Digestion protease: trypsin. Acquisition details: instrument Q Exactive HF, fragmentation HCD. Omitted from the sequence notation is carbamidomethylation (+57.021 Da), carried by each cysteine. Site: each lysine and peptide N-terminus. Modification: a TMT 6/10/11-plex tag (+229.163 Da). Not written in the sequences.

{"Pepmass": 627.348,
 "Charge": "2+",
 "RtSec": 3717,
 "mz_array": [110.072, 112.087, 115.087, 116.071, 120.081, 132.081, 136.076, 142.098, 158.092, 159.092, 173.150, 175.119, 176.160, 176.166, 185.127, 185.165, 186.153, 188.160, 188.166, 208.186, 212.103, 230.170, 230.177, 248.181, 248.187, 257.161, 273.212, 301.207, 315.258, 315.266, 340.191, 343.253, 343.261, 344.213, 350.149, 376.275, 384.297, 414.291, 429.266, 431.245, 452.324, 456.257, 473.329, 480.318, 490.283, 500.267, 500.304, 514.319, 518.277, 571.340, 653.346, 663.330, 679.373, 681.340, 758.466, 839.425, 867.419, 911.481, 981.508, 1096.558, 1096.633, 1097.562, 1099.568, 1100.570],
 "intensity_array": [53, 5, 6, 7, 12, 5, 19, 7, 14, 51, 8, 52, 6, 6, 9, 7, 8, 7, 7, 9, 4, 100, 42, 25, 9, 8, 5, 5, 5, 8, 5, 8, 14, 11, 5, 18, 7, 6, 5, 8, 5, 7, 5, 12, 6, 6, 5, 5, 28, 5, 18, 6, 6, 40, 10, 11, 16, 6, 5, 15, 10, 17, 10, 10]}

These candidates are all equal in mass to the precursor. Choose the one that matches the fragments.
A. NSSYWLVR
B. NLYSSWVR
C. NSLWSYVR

A.

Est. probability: 0.99
Peak annotations: y1 175.119; b1 344.213; b2 431.245; b3 518.277; b4 681.340; b5 867.419; y1-NH3 158.092; y2-NH3 257.161; b3-H2O 500.267; b4-H2O 663.330; a3 490.283; a4 653.346; a5 839.425; imm. R-NH3 112.087; imm. Y 136.076; imm. W 159.092; cleaved tag 230.170